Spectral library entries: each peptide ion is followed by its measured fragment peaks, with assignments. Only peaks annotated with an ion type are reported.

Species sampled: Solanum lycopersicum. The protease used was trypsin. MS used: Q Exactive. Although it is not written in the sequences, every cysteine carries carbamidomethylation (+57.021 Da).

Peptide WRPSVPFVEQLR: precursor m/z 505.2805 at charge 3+
888.492; 37 (y7)
870.456; 84 (b7)
791.441; 254 (y6)
644.374; 284 (y5)
626.340; 225 (b5)
598.345; 273 (a5)
545.305; 202 (y4)
527.278; 95 (b4)
416.262; 37 (y3)
343.187; 46 (b2)
326.161; 39 (b2-NH3)
245.129; 47 (int PF)
217.134; 54 (int PF-CO)
175.119; 53 (y1)
159.092; 289 (immonium W)
120.081; 999 (immonium F)
Match probability: 99%

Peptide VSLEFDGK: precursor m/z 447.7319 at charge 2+
795.387; 879 (y7)
778.364; 24 (y7-NH3)
777.380; 105 (y7-H2O)
708.356; 518 (y6)
595.272; 598 (y5)
577.262; 259 (y5-H2O)
505.233; 61 (int LEFD)
466.230; 792 (y4)
392.145; 63 (int EFD)
374.136; 95 (int EFD-H2O)
330.166; 187 (int SLE)
320.126; 32 (int FDG)
319.161; 706 (y3)
312.154; 25 (int SLE-H2O)
301.151; 120 (y3-H2O)
282.182; 67 (b3-H2O)
263.104; 69 (int FD)
243.134; 276 (int LE)
235.108; 30 (int FD-CO)
215.139; 185 (int LE-CO)
204.134; 999 (y2)
201.123; 322 (int SL)
187.108; 425 (b2)
186.123; 156 (y2-H2O)
173.129; 453 (int SL-CO)
169.097; 65 (b2-H2O)
159.113; 693 (a2)
147.113; 241 (y1)
130.086; 177 (y1-NH3)
129.102; 546 (y1-H2O)
120.081; 347 (immonium F)
Match probability: 99%

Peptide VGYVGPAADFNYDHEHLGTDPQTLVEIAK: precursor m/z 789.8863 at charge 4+
1384.765; 29 (y13)
1292.623; 47 (y23 2+)
1271.689; 95 (y12)
1257.106; 50 (y22 2+)
1221.595; 60 (y21 2+)
1164.568; 80 (y20 2+ iso1)
1164.066; 32 (y20 2+)
1090.528; 43 (y19 2+)
1033.502; 31 (y18 2+)
998.589; 280 (y9)
913.434; 46 (y25 3+)
894.447; 42 (y24 3+)
773.477; 113 (y7)
672.431; 46 (y6)
668.362; 42 (int PQTLVE)
559.347; 85 (y5)
499.797; 77 (y9 2+)
460.275; 75 (y4)
377.182; 62 (int GYVG)
355.161; 52 (int PAAD)
331.233; 61 (y3)
320.161; 363 (b3)
297.156; 44 (int GPAA)
292.166; 28 (a3)
240.134; 28 (int PAA)
226.119; 166 (int PQ)
221.092; 79 (int GY)
218.150; 81 (y2)
198.124; 30 (int PQ-CO)
193.097; 54 (int GY-CO)
169.097; 60 (int PA)
157.097; 71 (b2)
155.082; 122 (int GP)
147.113; 69 (y1)
141.102; 65 (int PA-CO)
136.076; 999 (immonium Y)
130.086; 36 (y1-NH3)
129.102; 81 (a2)
127.087; 95 (int GP-CO)
120.081; 51 (immonium F)
110.071; 41 (immonium H)
Match probability: 99%